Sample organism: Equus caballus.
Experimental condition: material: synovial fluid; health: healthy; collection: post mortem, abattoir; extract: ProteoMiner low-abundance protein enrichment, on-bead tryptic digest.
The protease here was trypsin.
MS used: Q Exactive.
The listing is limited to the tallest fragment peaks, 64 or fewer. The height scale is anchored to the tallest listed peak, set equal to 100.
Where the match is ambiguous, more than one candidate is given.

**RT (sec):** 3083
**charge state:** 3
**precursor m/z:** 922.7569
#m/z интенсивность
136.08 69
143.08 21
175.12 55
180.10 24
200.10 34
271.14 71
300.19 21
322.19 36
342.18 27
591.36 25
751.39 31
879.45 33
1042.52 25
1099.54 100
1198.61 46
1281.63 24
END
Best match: AAQAQGQSC[Carbamidomethyl]EYNLM[Oxidation]VGYQC[Carbamidomethyl]GLVFR - probable, 90%
Molecular formula: C117H180N34O38S3
Theoretical neutral mass: 2765.2360 Da
Precursor mass error: +4.7 ppm
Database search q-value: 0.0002
Taxon: Equus caballus
Annotated peaks:
- 136.08: Y immonium
- 143.08: b2
- 175.12: y1
- 200.10: int AQ
- 271.14: b3
- 322.19: y2
- 342.18: b4
- 591.36: y5
- 751.39: y6
- 879.45: y7
- 1042.52: y8
- 1099.54: y9
- 1198.61: y10
- 1281.63: y11-CH4SO